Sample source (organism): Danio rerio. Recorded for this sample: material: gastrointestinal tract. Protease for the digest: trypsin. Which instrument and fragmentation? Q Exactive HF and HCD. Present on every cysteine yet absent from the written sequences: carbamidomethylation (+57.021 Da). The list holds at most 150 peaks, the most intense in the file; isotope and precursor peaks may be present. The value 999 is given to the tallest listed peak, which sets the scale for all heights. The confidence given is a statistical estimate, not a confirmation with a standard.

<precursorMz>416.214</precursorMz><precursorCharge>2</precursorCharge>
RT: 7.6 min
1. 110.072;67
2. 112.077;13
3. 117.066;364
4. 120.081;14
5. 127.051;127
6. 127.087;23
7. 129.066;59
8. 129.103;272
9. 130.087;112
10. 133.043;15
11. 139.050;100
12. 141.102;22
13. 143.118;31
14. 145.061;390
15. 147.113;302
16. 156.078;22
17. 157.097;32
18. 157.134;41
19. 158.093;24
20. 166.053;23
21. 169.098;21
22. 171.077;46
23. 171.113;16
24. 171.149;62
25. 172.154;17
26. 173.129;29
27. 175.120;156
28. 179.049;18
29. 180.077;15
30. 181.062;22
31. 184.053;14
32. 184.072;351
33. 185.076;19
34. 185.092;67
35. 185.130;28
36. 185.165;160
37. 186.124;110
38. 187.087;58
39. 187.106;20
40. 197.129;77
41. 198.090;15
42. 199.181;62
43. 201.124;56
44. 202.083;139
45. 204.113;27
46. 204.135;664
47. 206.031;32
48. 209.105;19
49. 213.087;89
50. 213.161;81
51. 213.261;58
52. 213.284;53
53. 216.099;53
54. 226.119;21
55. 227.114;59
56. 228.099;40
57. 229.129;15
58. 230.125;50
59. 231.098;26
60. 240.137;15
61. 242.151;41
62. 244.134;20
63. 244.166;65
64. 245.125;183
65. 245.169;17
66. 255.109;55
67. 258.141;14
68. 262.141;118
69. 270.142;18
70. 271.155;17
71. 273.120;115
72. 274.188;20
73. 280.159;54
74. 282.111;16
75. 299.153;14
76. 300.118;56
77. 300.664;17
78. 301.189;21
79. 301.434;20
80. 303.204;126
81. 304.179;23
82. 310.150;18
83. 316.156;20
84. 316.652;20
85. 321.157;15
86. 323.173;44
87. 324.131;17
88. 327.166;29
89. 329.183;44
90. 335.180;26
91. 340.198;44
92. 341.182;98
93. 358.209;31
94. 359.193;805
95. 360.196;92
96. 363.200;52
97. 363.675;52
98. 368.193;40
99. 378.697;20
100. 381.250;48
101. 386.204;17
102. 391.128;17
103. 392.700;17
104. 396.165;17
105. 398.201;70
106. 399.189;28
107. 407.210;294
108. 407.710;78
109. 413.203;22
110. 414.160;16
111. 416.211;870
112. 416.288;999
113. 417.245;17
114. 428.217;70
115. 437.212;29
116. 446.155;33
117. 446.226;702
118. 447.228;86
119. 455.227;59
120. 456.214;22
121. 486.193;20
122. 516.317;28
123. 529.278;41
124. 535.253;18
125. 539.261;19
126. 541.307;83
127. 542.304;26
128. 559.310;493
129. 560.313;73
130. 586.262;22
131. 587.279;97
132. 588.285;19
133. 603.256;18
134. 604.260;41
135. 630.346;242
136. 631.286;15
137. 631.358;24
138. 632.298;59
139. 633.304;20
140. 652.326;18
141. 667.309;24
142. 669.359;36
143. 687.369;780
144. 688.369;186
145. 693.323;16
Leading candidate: GSGALSPDK
Conf.: 99%
Other contenders: none close
Modified residues: none | Molecular formula: C34H58N10O14 | Theoretical neutral mass: 830.4134 Da | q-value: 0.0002 | Precursor neutral mass: 830.413 Da
Peak annotations:
| m/z | ion |
|---|---|
| 147.113 | y1 |
| 262.141 | y2 |
| 359.193 | y3 |
| 446.226 | y4 |
| 559.310 | y5 |
| 280.159 | y5++ |
| 630.346 | y6 |
| 687.369 | y7 |
| 145.061 | b2 |
| 202.083 | b3 |
| 273.120 | b4 |
| 386.204 | b5 |
| 129.103 | y1-H2O |
| 130.087 | y1-NH3 |
| 341.182 | y3-H2O |
| 428.217 | y4-H2O |
| 271.155 | y5-H2O++ |
| 669.359 | y7-H2O |
| 335.180 | y7-H2O++ |
| 378.697 | y8-H2O++ |
| 127.051 | b2-H2O |
| 184.072 | b3-H2O |
| 255.109 | b4-H2O |
| 368.193 | b5-H2O |
| 455.227 | b6-H2O |
| 667.309 | b8-H2O |
| 117.066 | a2 |
| 245.125 | a4 |
| 358.209 | a5 |
| 407.210 | prec-H2O++ |
| 129.066 | internal-GA |
| 157.097 | internal-SP-CO |
| 157.134 | internal-AL-CO |
| 173.129 | internal-LS-CO |
| 185.092 | internal-SP |
| 185.130 | internal-AL |
| 198.090 | internal-SGA-H2O |
| 201.124 | internal-LS |
| 213.087 | internal-PD |
| 216.099 | internal-SGA |
| 242.151 | internal-GAL |
| 282.111 | internal-SPD-H2O |
| 300.118 | internal-SPD |
| 329.183 | internal-SGAL |
| 413.203 | internal-LSPD |
| 185.076 | b3-H2O 13C |
| 360.196 | y3 13C |
| 407.710 | prec-H2O++ 13C |
| 447.228 | y4 13C |
| 560.313 | y5 13C |
| 688.369 | y7 13C |